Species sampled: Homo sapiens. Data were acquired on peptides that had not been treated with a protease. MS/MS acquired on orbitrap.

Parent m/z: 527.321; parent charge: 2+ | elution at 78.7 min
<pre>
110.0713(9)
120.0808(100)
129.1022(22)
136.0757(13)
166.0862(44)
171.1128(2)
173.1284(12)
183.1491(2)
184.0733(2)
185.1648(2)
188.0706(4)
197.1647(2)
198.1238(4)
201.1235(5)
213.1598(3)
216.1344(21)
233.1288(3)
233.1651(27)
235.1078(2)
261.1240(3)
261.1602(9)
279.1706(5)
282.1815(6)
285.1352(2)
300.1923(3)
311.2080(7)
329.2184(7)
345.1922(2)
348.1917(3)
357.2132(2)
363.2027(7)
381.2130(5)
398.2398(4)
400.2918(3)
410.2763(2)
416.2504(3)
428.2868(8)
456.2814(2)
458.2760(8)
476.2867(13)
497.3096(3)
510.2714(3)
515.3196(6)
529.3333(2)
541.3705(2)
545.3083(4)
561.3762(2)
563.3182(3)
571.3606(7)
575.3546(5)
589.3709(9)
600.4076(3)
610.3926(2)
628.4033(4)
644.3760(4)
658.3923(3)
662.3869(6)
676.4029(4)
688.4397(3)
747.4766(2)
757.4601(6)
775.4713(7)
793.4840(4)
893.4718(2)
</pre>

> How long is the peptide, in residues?
9 residues.

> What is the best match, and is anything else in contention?
SKFLLVSFI
Chance of being right: 0.90
Alternative assignments: none

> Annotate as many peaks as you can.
{"120.0808": "imm(F)", "185.1648": "internal LV-CO", "198.1238": "b2-H2O", "213.1598": "internal LV", "216.1344": "b2", "235.1078": "internal SF", "261.1602": "y2-H2O", "279.1706": "y2", "282.1815": "internal LVS-H2O", "300.1923": "internal LVS", "345.1922": "b3-H2O", "348.1917": "y3-H2O", "363.2027": "b3", "458.2760": "b4-H2O", "476.2867": "b4", "561.3762": "a5", "571.3606": "b5-H2O", "589.3709": "b5", "688.4397": "b6", "747.4766": "a7", "757.4601": "b7-H2O", "775.4713": "b7"}

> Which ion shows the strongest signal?
The identity of the m/z 120.0808 peak is imm(F): the immonium ion of phenylalanine.

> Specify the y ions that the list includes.
y2.